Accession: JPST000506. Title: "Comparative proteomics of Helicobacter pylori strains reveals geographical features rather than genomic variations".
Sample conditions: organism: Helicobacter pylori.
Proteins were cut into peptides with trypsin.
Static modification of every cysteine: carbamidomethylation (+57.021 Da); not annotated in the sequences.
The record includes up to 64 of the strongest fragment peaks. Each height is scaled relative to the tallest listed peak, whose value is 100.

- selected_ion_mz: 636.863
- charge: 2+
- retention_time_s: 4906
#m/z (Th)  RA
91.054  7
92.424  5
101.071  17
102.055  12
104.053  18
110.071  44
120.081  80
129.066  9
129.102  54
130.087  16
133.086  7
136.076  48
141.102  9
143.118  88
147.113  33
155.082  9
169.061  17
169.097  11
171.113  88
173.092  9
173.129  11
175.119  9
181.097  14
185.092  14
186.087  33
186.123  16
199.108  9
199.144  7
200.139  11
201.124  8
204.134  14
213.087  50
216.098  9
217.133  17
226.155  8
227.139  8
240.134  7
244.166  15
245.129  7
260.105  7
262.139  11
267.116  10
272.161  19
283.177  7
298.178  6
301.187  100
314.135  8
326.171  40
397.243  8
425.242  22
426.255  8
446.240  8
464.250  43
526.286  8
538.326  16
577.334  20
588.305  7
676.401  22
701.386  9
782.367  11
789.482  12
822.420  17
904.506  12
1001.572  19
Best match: GITPDIVIYPGK
Estimated confidence: 0.99
Not ruled out: nothing close
Molecular formula: C60H97N13O17
Calculated mass: 1271.7125 Da
Intensity explained: 64%
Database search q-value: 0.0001
Identified fragments: 129.102 [y1-H2O+], 130.087 [y1-NH3+], 136.076 [imm. Y], 143.118 [a2+], 147.113 [y1+], 155.082 [PG internal], 171.113 [b2+], 181.097 [TP-H2O internal], 185.092 [PD-CO internal], 186.123 [y2-H2O+], 199.108 [TP internal], 204.134 [y2+], 213.087 [PD internal], 244.166 [a3+], 272.161 [b3+], 283.177 [y3-H2O+], 301.187 [y3+], 314.135 [TPD internal], 326.171 [PDI internal], 425.242 [PDIV internal], 446.240 [y4-H2O+], 464.250 [y4+], 538.326 [PDIVI internal], 577.334 [y5+], 676.401 [y6+], 701.386 [PDIVIY internal], 789.482 [y7+], 904.506 [y8+], 1001.572 [y9+]